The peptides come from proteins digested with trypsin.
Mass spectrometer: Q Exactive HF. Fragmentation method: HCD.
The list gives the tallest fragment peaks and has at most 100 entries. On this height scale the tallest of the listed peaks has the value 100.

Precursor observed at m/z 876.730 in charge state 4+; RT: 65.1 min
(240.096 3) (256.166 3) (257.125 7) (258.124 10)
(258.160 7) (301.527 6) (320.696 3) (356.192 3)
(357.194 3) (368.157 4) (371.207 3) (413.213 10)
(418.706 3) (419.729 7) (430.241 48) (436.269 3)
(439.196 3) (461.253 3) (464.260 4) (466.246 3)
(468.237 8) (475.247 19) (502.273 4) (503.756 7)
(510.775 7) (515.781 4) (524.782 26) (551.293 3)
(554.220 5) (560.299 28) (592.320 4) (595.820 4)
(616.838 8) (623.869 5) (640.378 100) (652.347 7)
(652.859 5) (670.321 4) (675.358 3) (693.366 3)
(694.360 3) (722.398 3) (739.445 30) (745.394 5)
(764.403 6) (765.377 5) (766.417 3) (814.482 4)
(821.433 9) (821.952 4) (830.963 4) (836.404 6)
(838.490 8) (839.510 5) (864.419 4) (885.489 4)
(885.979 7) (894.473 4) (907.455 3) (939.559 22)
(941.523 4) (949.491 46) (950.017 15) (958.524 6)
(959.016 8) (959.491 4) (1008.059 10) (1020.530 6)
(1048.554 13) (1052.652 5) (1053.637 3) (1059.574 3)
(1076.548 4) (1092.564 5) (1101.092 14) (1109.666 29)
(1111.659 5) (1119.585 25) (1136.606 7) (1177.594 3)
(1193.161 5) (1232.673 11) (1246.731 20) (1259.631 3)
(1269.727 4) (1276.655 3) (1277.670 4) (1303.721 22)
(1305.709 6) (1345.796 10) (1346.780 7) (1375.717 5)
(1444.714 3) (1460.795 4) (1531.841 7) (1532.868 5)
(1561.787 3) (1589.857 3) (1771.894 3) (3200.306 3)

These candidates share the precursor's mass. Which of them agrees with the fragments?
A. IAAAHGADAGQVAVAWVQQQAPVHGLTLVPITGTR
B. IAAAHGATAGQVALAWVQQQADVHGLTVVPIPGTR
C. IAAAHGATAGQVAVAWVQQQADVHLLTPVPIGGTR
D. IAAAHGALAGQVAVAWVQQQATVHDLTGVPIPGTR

The answer is B. b and y ions matched in the spectrum: 8 for A, 34 for B, 13 for C and 7 for D.

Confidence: 99%
Peak labels:
430.24,y4
640.38,y6
320.70,y6(2+)
739.45,y7
939.56,y9
1052.65,y10
1109.67,y11
1246.73,y12
623.87,y12(2+)
1345.80,y13
1460.80,y14
1531.84,y15
958.52,y18(2+)
1008.06,y19(2+)
1101.09,y20(2+)
1136.61,y21(2+)
1193.16,y22(2+)
256.17,b3
464.26,b5
592.32,b7
693.37,b8
764.40,b9
821.43,b10
949.49,b11
475.25,b11(2+)
1048.55,b12
524.78,b12(2+)
1119.59,b13
560.30,b13(2+)
1232.67,b14
616.84,b14(2+)
1303.72,b15
652.35,b15(2+)
745.39,b16(2+)
258.16,y2-H2O
413.21,y4-NH3
722.40,y14-NH3(2+)
821.95,y16-NH3(2+)
885.49,y17-H2O(2+)
885.98,y17-NH3(2+)
950.02,y18-NH3(2+)
1092.56,y20-NH3(2+)
675.36,b8-H2O
466.25,b11-H2O(2+)
515.78,b12-H2O(2+)
551.29,b13-H2O(2+)
436.27,a5
257.13,int. QQ
258.12,int. AW
356.19,int. VQQ
357.19,int. AWV
371.21,int. LAW